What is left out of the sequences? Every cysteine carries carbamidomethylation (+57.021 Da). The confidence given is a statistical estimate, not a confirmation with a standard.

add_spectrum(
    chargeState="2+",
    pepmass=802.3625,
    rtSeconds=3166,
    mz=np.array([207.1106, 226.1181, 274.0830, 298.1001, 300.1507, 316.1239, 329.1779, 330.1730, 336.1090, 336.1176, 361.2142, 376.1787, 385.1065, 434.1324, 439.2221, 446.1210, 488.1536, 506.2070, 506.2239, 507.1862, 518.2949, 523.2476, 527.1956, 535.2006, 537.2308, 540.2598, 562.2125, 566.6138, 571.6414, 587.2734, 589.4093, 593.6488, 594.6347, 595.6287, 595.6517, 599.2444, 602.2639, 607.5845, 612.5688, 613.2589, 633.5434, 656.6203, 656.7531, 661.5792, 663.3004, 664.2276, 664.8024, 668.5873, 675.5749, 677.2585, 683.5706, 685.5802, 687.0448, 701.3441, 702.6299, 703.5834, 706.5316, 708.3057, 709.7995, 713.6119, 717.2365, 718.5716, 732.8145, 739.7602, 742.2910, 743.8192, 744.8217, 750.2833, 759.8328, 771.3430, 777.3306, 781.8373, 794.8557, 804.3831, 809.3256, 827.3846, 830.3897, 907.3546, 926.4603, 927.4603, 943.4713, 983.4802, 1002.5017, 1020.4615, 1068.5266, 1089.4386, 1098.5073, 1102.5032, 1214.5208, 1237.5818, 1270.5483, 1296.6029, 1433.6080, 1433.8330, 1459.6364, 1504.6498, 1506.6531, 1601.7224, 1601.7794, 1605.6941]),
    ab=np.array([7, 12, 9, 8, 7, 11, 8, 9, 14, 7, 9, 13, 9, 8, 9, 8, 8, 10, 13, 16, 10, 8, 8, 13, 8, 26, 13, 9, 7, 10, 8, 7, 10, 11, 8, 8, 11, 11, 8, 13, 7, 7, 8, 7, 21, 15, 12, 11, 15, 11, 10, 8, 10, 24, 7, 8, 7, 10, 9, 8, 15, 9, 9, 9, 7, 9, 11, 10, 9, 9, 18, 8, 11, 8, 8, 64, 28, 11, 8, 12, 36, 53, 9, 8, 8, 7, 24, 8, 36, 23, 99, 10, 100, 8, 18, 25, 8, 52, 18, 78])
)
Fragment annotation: 439.2221: y3, 540.2598: y4, 827.3846: y6, 926.4603: y7, 983.4802: y8, 1098.5073: y9, 1270.5483: y11, 1433.6080: y12, 1504.6498: y13, 506.2239: b5, 777.3306: b8, 523.2476: y4-NH3, 708.3057: y12-H2O++, 743.8192: y13-H2O++, 336.1176: internal-YGD
Peptide: VAYGDDGVTWTEYK [firm]
Mods: none
Formula: C73H102N16O25
Precursor error: -6.1 ppm
Bonds covered: 9 of 13
Protein's organism: Bos taurus
Measured neutral mass: 1602.710 Da

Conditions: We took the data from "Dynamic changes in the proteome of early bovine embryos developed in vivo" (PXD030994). Material from Bos taurus was analysed. The study follows proteome changes across preimplantation development of bovine embryos produced in vivo in superovulated, inseminated donor cows. Pools of embryos at successive stages (8-12 cell, morula, compact morula, blastocyst in these runs) were compared by label-free spectral counting, with pairwise comparisons between consecutive stages. The protease here was trypsin. Mass spectrometer used: timsTOF Pro.